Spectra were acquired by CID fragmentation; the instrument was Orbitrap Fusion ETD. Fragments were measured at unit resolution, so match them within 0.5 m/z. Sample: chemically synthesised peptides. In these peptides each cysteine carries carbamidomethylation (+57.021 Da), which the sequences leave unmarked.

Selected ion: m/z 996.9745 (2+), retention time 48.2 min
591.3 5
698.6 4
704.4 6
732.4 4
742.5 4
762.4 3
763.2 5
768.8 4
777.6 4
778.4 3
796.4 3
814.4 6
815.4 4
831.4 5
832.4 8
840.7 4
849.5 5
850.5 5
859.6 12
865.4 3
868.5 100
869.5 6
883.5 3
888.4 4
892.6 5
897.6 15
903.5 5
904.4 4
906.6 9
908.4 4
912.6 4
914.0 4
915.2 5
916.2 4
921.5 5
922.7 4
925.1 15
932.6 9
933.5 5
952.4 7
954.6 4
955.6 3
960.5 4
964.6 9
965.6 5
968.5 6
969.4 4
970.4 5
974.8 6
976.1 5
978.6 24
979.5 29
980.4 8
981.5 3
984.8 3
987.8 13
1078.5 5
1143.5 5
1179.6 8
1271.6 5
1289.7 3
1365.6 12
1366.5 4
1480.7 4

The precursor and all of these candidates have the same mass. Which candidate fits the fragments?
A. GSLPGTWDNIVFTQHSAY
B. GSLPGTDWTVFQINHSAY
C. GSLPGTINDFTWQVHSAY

B. Totals of matched b and y ions: 8 for A, 15 for B and 7 for C.

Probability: 99%
Annotation: y5 591.3 | y6 704.4 | b8-H2O 796.4 | y7 832.4 | y15-H2O 2+ 859.6 | y15 2+ 868.5 | b9-H2O or b17-H2O 2+ 897.6 | b17 2+ 906.6 | y16 2+ 925.1 | y17 2+ 968.5 | y8 979.5 | y8 isotope 980.4 | p-H2O 2+ 987.8 | y9 1078.5 | b11-H2O 1143.5 | y10 1179.6 | b12-H2O 1271.6 | b12 1289.7 | y11 1365.6 | y11 isotope 1366.5 | y12 1480.7